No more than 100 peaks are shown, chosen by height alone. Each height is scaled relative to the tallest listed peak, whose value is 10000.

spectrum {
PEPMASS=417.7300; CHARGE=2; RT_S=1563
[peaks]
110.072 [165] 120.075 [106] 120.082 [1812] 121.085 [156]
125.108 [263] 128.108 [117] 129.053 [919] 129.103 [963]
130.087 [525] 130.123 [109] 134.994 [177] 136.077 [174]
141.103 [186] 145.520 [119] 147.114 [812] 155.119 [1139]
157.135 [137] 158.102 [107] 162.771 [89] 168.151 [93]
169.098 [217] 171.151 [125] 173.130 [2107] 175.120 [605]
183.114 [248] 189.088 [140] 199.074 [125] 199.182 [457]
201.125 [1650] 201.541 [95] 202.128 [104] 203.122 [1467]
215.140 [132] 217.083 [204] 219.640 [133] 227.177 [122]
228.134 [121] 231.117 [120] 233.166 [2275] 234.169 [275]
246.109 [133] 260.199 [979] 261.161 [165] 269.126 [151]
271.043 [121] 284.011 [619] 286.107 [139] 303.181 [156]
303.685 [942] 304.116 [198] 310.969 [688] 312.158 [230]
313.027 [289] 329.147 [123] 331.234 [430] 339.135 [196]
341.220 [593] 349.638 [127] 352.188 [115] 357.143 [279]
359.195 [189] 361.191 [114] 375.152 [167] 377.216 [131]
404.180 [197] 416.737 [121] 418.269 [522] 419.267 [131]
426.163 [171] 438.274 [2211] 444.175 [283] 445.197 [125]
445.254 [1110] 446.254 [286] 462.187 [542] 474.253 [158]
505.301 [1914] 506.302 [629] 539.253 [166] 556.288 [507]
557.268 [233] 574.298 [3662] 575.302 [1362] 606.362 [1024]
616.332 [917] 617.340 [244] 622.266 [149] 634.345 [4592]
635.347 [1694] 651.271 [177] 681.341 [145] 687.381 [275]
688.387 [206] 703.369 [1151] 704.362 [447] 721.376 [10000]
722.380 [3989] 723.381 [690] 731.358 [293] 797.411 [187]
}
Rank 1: LSESSALK
Confidence in the match: 0.90
Other contenders: none
Modifications: none; Theoretical neutral mass: 833.4494 Da; Error: -4.8 ppm; Explained intensity: 53%; Protein: ATPase WRNIP1 (WRNIP1, Q96S55); Organism: Homo sapiens; Neutral mass: 833.445 Da
Ions assigned: 721.376 -> y7 | 634.345 -> y6 | 722.380 -> y7 iso1 | 173.130 -> a2 | 505.301 -> y5 | 635.347 -> y6 iso1 | 201.125 -> b2 | 703.369 -> y7-H2O | 260.199 -> y2 | 129.103 -> y1-H2O | 616.332 -> y6-H2O | 147.114 -> y1 | 723.381 -> y7 iso2 | 506.302 -> y5 iso1 | 130.087 -> y1-NH3 | 331.234 -> y3 | 183.114 -> b2-H2O | 617.340 -> y6-H2O iso1 | 312.158 -> b3-H2O | 217.083 -> int(SE) | 304.116 -> int(SES) | 359.195 -> int(SSAL) | 375.152 -> int(ESSA) | 189.088 -> int(SE-CO) | 286.107 -> int(SES-H2O) | 246.109 -> int(SSA) | 199.074 -> int(SE-H2O) | 352.188 -> y7-H2O++ | 361.191 -> y7++ | 202.128 -> b2 iso1

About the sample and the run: Sample source (organism): Homo sapiens. Digestion was done with trypsin. Fragmented using HCD.